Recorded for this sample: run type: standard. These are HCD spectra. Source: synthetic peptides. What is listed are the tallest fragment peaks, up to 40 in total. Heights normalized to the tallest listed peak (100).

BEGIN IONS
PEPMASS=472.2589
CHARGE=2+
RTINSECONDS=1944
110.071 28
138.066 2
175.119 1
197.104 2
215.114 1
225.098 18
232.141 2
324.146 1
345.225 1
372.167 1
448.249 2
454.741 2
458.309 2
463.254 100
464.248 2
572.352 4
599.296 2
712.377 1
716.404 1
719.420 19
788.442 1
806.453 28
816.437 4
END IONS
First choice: HSFNLLGR
Match confidence: 0.99
Modified residues: none
Calculated mass: 942.5035 Da
Mass error: -0.3 ppm
Share of listed intensity explained: 94%
Backbone bonds with an ion: 7 of 7
Residues whose order the peaks leave open: none
Peak annotations:
* 175.119 = y1+
* 232.141 = y2+
* 345.225 = y3+
* 458.309 = y4+
* 572.352 = y5+
* 719.420 = y6+
* 806.453 = y7+
* 225.098 = b2+
* 372.167 = b3+
* 599.296 = b5+
* 712.377 = b6+
* 215.114 = y2-NH3+
* 788.442 = y7-H2O+
* 197.104 = a2+
* 463.254 = parent-H2O++
* 110.071 = imm. H